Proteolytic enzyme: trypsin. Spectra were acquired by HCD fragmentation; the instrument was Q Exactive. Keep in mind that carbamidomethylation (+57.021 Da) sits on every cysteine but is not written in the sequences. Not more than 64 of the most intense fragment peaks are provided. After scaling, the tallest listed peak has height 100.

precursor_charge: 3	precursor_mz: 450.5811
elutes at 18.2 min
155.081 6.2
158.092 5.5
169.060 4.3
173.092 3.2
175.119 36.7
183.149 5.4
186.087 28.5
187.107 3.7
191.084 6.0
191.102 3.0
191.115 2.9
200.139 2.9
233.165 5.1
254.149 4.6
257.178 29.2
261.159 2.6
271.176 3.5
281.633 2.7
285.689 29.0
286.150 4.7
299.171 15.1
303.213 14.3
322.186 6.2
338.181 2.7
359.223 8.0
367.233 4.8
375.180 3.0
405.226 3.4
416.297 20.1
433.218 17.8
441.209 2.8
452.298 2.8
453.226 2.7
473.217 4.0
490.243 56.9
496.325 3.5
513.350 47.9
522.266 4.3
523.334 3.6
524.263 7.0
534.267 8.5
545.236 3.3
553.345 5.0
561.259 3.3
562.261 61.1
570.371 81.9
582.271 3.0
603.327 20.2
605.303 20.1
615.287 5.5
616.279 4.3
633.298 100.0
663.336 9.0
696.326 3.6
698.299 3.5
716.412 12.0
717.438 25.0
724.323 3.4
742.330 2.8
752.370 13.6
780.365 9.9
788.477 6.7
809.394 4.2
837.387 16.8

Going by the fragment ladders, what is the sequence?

Neutral precursor mass: 1348.721 Da, from m/z 450.5811 at charge 3+.

y series, C-terminal residue first, counted from water plus a proton (19.018):
y1 175.119: +156.101 = R
y2 303.213: +128.094 = K
y3 416.297: +113.084 = L/I
y4 513.350: +97.053 = P
y5 570.371: +57.021 = G
y6 717.438: +147.067 = F
y7 788.477: +71.039 = A
Final y -> MH+: 561.25 = unidentified residues

The b ions, taken from the N-terminus, build up from a proton (1.007):
b2 286.150: +285.143 = a gap (could be E + R, or V + W, in either order)
b3 433.218: +147.068 = F
b4 562.261: +129.043 = E
b5 633.298: +71.037 = A
b6 780.365: +147.067 = F
b7 837.387: +57.022 = G

Reading, N- to C-terminus: [285.143]FEAFGPLKR (unresolved stretches are given as masses). I and L are not distinguished.

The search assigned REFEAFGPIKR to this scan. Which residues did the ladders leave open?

The gap of 285.143 is RE, calculated 285.144.
Peptide mass: 1348.725 Da (calculated).

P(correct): 0.99
Annotation:
- y_1, 175.119
- y_2, 303.213
- y_3, 416.297
- y_4, 513.350
- y_4++, 257.178
- y_5, 570.371
- y_5++, 285.689
- y_6, 717.438
- y_6++, 359.223
- y_7, 788.477
- b_2, 286.150
- b_3, 433.218
- b_4, 562.261
- b_4++, 281.633
- b_5, 633.298
- b_6, 780.365
- b_7, 837.387
- b_9++, 524.263
- y_1-NH3, 158.092
- y_3-NH3++, 200.139
- y_4-NH3, 496.325
- y_5-NH3, 553.345
- b_4-NH3, 545.236
- b_5-H2O, 615.287
- a_3, 405.226
- a_4, 534.267
- a_5, 605.303
- a_6, 752.370
- a_7, 809.394
- internal GP, 155.081